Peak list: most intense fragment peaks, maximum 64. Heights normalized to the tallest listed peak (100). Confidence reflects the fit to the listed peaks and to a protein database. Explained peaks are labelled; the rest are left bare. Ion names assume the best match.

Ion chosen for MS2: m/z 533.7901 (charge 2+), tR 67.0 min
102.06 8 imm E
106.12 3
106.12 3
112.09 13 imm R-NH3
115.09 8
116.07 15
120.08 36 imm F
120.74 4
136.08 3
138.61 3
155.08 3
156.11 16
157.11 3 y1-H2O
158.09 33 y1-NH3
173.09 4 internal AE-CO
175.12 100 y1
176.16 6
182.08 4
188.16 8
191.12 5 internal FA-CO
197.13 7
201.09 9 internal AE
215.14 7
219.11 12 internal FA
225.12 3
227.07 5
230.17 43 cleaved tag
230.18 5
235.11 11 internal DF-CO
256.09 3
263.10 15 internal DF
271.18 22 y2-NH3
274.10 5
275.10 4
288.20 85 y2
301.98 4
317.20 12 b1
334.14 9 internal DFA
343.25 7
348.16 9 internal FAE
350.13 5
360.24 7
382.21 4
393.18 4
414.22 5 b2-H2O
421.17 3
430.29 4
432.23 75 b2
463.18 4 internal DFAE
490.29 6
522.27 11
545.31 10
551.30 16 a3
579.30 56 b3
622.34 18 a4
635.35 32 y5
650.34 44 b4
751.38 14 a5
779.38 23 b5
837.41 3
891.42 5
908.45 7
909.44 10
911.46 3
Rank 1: [+229.1629]-SDFAEIR
Est. probability: 0.99
Lower-ranked matches: nothing close
Chemical formula: C44[13C]4H76N11[15N]O15; Calculated monoisotopic mass: 1065.5658 Da; Error: -0.1 ppm; Intensity explained: 77%; Bonds covered: 6 of 6; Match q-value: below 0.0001; From protein: BcDNA.LD26050 (wde, Q7KMH9); Taxon: Drosophila melanogaster; Measured neutral mass: 1065.566 Da; Stretches of unproven order: none

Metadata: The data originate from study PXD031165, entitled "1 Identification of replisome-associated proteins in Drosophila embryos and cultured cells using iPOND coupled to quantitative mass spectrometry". Species of origin: Drosophila melanogaster. The digest was prepared with trypsin. Note that fragmentation was by HCD.